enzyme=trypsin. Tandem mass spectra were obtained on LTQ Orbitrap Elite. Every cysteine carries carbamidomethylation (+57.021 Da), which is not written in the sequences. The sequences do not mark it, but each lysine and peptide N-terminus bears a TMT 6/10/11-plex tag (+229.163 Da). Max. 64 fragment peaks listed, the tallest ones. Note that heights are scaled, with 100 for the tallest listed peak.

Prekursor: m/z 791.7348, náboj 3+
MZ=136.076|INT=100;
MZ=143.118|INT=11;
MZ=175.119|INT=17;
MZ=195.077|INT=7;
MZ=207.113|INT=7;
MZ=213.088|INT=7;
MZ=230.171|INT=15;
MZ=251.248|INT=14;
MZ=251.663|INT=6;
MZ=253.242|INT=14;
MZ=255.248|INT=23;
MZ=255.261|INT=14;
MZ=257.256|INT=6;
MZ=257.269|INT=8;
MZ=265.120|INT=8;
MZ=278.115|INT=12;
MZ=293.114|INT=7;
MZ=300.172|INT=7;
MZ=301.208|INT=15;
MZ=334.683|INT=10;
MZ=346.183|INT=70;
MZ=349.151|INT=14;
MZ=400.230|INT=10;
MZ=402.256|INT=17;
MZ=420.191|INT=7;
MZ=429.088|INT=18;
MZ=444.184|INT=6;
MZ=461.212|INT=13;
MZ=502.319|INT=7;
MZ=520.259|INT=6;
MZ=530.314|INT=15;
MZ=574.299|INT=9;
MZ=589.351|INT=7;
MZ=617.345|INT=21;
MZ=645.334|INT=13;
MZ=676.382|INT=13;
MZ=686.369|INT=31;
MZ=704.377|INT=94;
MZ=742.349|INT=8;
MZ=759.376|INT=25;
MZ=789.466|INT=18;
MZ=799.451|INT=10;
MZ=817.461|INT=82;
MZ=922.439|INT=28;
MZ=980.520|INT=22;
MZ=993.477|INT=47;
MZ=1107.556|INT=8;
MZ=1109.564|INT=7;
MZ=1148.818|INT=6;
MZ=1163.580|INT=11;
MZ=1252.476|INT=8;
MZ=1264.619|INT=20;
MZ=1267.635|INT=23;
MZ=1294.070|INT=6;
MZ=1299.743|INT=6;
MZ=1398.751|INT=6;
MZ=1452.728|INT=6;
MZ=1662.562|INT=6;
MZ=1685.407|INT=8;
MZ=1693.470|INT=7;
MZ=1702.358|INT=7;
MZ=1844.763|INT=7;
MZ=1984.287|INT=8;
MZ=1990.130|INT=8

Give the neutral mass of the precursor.
It comes to 2372.183 Da, via (m/z − 1.00728) × 3.

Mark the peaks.
136.08 (Imm-Y), 704.38 (b5+), 817.46 (b6+), 346.18 (y3+), 993.48 (y9+), 686.37 (b5-H2O+), 922.44 (y8+), 759.38 (y7+), 1267.64 (b10+), 980.52 (b7+), 617.35 (b4+), 1264.62 (y12+), 789.47 (a6+), 402.26 (b2+), 175.12 (y1+), 230.17 (cleaved tag), 530.31 (b3+), 301.21 (b1+), 349.15 (int. AYN), 461.21 (y4+), 645.33 (y6+), 676.38 (a5+), 278.12 (int. YN), 1163.58 (y11+), 799.45 (b6-H2O+), 574.30 (y5+), 742.35 (y7-NH3+), 265.12 (int. YE-CO), 293.11 (int. YE), 589.35 (a4+), 502.32 (a3+), 1109.56 (b8+), 420.19 (int. AYNA), 444.18 (y4-NH3+)

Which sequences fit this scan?
  ATQSSLYETGIAYNAIDGNR - confident, 99%

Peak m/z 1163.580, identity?
The annotation at m/z 1163.580 is y11+, which stands for the last 11 residues (GIAYNAIDGNR), charge 1+.